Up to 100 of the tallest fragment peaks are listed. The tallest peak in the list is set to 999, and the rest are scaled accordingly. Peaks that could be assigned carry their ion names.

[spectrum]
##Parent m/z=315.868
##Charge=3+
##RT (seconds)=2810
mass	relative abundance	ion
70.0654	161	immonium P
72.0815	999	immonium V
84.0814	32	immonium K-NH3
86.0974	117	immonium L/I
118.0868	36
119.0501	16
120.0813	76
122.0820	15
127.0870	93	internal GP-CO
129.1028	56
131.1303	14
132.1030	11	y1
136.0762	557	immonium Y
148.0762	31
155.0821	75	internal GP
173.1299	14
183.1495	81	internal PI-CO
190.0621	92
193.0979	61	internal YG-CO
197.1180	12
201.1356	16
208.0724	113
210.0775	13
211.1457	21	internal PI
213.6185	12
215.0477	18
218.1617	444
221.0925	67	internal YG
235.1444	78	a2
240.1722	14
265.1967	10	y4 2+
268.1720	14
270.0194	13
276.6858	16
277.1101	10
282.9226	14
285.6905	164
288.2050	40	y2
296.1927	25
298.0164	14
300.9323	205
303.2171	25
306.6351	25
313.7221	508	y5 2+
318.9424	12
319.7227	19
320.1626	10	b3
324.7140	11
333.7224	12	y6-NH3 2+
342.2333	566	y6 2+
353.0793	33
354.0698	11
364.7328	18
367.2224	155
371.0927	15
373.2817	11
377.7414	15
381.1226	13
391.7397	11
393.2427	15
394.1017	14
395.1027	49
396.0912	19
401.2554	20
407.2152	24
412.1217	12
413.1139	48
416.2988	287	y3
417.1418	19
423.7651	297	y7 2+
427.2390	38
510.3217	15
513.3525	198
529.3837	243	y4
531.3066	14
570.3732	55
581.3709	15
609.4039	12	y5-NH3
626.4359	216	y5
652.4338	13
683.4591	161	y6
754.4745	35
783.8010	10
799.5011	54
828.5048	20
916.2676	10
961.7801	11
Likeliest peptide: VYGPIKRI
Estimated confidence: near certain
Next best: none
Molecular formula: C45H76N12O10; Calculated monoisotopic mass: 944.5807 Da; Intensity explained: 65%; Bonds covered: 7 of 7; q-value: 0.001; Protein: U1 small nuclear ribonucleoprotein 70 kDa (SNRNP70, P08621); Position in protein: 125-132; Order not fixed by the main ion series: none

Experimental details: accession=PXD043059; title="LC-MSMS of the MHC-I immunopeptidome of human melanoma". Sample origin: Homo sapiens. Sample conditions: extract: MHC class I immunoprecipitated peptides. These are peptides measured without any protease digest. The peptides were measured on orbitrap.